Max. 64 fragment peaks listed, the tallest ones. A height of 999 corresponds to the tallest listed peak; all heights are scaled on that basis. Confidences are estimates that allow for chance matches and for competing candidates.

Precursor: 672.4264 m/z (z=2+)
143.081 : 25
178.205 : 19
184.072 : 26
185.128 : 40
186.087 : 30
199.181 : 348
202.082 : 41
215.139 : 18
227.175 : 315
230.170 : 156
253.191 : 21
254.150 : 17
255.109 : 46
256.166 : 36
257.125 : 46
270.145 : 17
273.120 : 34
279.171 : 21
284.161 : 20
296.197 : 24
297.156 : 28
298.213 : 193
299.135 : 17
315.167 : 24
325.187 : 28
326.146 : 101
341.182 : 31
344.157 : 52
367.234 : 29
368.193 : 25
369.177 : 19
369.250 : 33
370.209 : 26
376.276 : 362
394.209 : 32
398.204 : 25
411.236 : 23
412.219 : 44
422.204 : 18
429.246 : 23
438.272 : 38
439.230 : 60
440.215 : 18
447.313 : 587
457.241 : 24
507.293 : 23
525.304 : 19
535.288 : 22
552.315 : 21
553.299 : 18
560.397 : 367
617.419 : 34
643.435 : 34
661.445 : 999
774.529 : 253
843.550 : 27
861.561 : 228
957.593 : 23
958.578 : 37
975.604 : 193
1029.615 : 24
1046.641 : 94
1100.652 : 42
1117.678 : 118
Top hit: IIAANSITLAK[TMT6plex]
ID confidence: confident, 99%
Monoisotopic mass: 1342.8387 Da | Intensity explained: 86% | Backbone bonds with an ion: 9 of 10 | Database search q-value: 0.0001 | Species: Mus musculus
Matched peaks:
143.08 → int. AA
184.07 → int. NS-H2O
185.13 → int. IA
186.09 → int. AN
199.18 → a2
202.08 → int. NS
215.14 → int. IT
227.18 → b2
230.17 → cleaved tag
255.11 → int. ANS-H2O
256.17 → int. IAA
257.13 → int. AAN
273.12 → int. ANS
297.16 → int. NSI-H2O
298.21 → b3
315.17 → int. NSI
344.16 → int. AANS
369.25 → b4
370.21 → int. IAAN
376.28 → y1
447.31 → y2
552.32 → b6-H2O
553.30 → b6-NH3
560.40 → y3
643.44 → y4-H2O
661.45 → y4
774.53 → y5
843.55 → y6-H2O
861.56 → y6
957.59 → y7-H2O
958.58 → y7-NH3
975.60 → y7
1029.62 → y8-NH3
1046.64 → y8
1100.65 → y9-NH3
1117.68 → y9

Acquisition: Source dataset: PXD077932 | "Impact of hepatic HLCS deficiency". This sample is of Mus musculus origin. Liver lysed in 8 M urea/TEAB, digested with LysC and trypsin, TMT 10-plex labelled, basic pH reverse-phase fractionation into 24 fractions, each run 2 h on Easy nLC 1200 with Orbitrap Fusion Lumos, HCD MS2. Experimental condition: run type: fraction series; material: liver; genotype: Hlcs floxed; time: 24 h fasted; tmt mix: eGFP-injected control and iCre-injected Hlcs liver knockout; fraction: 8. Cleavage enzyme: trypsin. Measured on Orbitrap Fusion Lumos (HCD).